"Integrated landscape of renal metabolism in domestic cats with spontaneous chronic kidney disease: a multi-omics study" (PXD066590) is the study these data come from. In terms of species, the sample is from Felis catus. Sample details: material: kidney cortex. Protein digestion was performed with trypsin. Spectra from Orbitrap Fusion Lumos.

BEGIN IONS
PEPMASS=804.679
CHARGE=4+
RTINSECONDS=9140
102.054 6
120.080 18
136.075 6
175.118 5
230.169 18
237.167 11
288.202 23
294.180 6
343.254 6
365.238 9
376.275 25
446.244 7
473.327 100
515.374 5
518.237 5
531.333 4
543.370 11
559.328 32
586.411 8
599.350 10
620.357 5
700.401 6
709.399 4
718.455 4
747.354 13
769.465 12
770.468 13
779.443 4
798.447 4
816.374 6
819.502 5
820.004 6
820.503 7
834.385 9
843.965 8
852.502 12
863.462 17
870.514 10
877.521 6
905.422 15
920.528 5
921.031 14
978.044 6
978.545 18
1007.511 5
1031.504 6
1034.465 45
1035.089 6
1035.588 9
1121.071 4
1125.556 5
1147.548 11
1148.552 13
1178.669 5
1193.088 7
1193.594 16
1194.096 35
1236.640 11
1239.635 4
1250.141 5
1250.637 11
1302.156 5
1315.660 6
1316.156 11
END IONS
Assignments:
m/z 376.275: y1
m/z 473.327: y2
m/z 237.167: y2^2
m/z 586.411: y3
m/z 770.468: y11^2
m/z 820.004: y12^2
m/z 877.521: y13^2
m/z 921.031: y14^2
m/z 978.545: y15^2
m/z 1035.089: y16^2
m/z 343.254: b1
m/z 747.354: b4
m/z 834.385: b5
m/z 905.422: b6
m/z 1034.465: b7
m/z 1147.548: b8
m/z 1193.594: b19^2
m/z 1250.141: b20^2
m/z 1315.660: b21^2
m/z 816.374: b5-18
m/z 102.054: imm. E
m/z 230.169: intact tag
m/z 820.503: y12^2 13C
m/z 1035.588: y16^2 13C
m/z 1148.552: b8 13C
m/z 1194.096: b19^2 13C
m/z 1250.637: b20^2 13C
m/z 1316.156: b21^2 13C
Candidate peptides:
- (+229.16)-IC(+57.02)EDSAEILDSDVLDRPLN(+0.98)IMIPK(+229.16) [favoured]
Observed mass: 3214.687 Da